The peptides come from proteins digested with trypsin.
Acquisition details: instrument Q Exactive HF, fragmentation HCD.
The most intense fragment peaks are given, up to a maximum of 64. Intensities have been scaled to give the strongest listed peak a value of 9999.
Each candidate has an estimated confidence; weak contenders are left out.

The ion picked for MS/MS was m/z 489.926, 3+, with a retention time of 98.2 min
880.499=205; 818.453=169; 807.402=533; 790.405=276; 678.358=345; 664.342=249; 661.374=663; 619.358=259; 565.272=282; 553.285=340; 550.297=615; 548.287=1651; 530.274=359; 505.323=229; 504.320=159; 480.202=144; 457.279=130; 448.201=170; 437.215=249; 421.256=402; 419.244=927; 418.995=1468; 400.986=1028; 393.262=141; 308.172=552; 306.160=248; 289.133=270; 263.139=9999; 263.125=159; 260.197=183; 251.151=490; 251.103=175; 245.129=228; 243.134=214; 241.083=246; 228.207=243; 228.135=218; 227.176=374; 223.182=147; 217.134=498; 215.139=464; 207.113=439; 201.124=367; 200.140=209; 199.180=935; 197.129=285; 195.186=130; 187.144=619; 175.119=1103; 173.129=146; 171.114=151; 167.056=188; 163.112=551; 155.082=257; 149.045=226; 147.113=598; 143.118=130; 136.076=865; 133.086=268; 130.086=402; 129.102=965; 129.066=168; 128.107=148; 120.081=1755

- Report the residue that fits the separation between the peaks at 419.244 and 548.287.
  Here the gap is 129.043, a match for glutamate (E) with its residue mass of 129.043.

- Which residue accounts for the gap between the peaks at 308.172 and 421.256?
  gap=113.084; residue=leucine or isoleucine (L/I); residue mass=113.084

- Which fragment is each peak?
  y1 (175.12) | y2 (306.16) | y3 (419.24) | y4 (548.29) | y5 (661.37) | b2 (251.15) | b3 (308.17) | b4 (421.26) | b5 (550.30) | b6 (678.36) | b7 (807.40) | y2-NH3 (289.13) | y4-H2O (530.27) | a4 (393.26) | int. HGLE (437.22)

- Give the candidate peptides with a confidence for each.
    IHGLEQELELMR	0.99

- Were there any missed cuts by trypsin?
  There are none.

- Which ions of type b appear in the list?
  b2, b3, b4, b5, b6 and b7.

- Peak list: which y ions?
  y1, y2, y3, y4 and y5.

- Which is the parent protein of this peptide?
  5-azacytidine-induced protein 2 (AZI2, Q9H6S1), residues 169 to 180.